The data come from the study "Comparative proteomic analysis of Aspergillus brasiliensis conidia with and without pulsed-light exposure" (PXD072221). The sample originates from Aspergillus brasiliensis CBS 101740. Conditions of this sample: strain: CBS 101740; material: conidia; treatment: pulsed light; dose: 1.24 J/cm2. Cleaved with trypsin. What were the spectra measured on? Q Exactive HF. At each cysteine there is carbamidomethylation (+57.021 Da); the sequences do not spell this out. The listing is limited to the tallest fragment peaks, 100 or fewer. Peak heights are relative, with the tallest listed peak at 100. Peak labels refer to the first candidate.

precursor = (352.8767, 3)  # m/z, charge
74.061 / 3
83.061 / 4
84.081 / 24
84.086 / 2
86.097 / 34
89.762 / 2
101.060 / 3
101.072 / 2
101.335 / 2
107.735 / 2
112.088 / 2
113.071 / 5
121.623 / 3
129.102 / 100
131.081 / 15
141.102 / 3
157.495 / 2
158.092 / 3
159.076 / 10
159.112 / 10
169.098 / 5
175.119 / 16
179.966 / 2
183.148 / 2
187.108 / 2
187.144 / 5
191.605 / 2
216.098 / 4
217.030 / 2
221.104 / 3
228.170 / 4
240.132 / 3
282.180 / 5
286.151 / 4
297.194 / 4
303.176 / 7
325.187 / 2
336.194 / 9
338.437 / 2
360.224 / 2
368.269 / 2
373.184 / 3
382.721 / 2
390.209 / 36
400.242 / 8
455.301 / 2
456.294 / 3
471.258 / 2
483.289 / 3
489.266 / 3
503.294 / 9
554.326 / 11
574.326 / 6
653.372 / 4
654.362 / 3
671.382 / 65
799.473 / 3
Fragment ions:
Imm-K-NH3: 84.081
Imm-L/I: 86.097
Imm-Q: 101.072
Imm-R-NH3: 112.088
a2: 131.081
int(PA-CO): 141.102
y1-NH3: 158.092
b2: 159.076
int(SV-CO): 159.112
int(PA): 169.098
y1: 175.119
int(SV): 187.108
int(SQ): 216.098
int(VK): 228.170
b3-H2O: 240.132
int(PAL): 282.180
y2-NH3: 286.151
y2: 303.176
y6²⁺: 336.194
y3-NH3: 373.184
y3: 390.209
y7²⁺: 400.242
b5: 483.289
y4: 503.294
b6: 554.326
y5: 574.326
y6-H2O: 653.372
y6-NH3: 654.362
y6: 671.382
y7: 799.473
Peptide matches:
  ASVKPALSQR (firm, 99%)
Mods: none; Chemical formula: C45H81N15O14; Calculated monoisotopic mass: 1055.6087 Da; Precursor mass error: -0.4 ppm; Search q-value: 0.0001; Source protein: Sphingolipid long chain base-responsive protein PIL1 (ASPBRDRAFT_673367, A0A1L9UMG1); Protein positions: 267-276; Protein's organism: Aspergillus brasiliensis; Observed mass: 1055.608 Da; Residues the ladder does not order: A1-S2